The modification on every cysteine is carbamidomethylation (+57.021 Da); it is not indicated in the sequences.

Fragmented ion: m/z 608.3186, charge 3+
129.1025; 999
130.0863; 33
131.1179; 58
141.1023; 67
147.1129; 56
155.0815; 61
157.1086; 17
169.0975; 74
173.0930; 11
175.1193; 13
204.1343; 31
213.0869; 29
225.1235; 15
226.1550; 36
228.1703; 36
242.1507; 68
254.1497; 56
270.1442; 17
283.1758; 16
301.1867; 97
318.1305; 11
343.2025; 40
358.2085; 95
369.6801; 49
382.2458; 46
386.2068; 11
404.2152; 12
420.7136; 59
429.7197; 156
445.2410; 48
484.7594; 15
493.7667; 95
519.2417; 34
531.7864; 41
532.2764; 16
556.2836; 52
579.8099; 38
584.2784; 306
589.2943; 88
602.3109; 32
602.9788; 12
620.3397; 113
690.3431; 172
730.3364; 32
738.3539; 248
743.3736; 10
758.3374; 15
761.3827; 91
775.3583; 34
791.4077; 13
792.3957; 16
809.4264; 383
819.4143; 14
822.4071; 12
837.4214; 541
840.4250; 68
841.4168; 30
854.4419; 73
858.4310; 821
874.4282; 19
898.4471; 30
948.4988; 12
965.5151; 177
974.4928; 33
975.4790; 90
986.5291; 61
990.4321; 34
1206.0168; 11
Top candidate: RPGSGEPGVKPATGSSGPGK (0.99)
Modifications: none
Theoretical neutral mass: 1821.9333 Da
Precursor mass error: +0.4 ppm
Cleavages seen: 13 of 19
Observed mass: 1821.934 Da
Identified fragments: 129.1025 -> y1-H2O, 858.4310 -> y10, 837.4214 -> b9, 809.4264 -> a9, 584.2784 -> b6, 738.3539 -> b8, 965.5151 -> b10, 690.3431 -> y8, 429.7197 -> y10^2+, 620.3397 -> y14^2+, 301.1867 -> y3, 493.7667 -> y11^2+, 358.2085 -> y4, 761.3827 -> y9, 589.2943 -> y7, 169.0975 -> int(PA), 840.4250 -> y10-H2O, 141.1023 -> int(PA-CO), 155.0815 -> int(PG), 986.5291 -> y11, 420.7136 -> y10-H2O^2+, 147.1129 -> y1, 254.1497 -> int(PGV), 556.2836 -> a6, 369.6801 -> b8^2+, 445.2410 -> y5, 382.2458 -> int(PGVK), 531.7864 -> b11^2+, 226.1550 -> int(KP), 228.1703 -> int(VK), 130.0863 -> y1-NH3, 602.3109 -> parent-H2O^3+, 204.1343 -> y2, 270.1442 -> int(PAT), 283.1758 -> y3-H2O, 532.2764 -> y6, 484.7594 -> y11-H2O^2+, 819.4143 -> b9-H2O, 948.4988 -> b10-NH3, 173.0930 -> int(AT), 743.3736 -> y9-H2O

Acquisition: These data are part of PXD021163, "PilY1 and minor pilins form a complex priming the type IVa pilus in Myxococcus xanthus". The sample was sourced from Myxococcus xanthus DK 1622. Experimental condition: strain: DK1622 derivative. The peptides result from digestion with trypsin. Measurements were performed with Q Exactive as the instrument.